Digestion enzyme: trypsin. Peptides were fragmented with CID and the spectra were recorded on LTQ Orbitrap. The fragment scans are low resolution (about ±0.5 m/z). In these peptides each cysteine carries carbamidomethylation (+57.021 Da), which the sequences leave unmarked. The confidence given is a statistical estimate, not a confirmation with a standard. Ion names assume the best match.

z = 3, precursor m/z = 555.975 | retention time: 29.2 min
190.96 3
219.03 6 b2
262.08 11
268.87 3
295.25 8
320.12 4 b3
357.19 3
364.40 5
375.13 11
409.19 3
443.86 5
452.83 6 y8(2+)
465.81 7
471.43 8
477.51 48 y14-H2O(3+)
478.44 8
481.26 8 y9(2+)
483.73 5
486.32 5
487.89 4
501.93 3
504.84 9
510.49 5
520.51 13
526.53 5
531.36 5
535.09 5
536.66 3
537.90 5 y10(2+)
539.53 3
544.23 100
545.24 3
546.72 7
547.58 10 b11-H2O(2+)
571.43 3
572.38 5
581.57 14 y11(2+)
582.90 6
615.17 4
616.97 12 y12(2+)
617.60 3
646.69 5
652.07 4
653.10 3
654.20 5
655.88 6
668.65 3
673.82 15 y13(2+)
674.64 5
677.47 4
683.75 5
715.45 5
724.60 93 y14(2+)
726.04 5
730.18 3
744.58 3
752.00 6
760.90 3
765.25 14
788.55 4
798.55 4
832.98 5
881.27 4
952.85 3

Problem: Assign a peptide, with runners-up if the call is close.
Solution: AFTNASLGLVHSLAHK (99%)

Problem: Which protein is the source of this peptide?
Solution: Iron-containing alcohol dehydrogenase (FXB42_01820, A0A5D0WWM4, Acetobacterium wieringae), residues 252 to 267.

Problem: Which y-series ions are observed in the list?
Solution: y8, y9, y10, y11, y12, y13 and y14.

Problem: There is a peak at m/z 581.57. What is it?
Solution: The ion observed at m/z 581.57 is y11(2+). It represents the last 11 residues (SLGLVHSLAHK), charge 2+.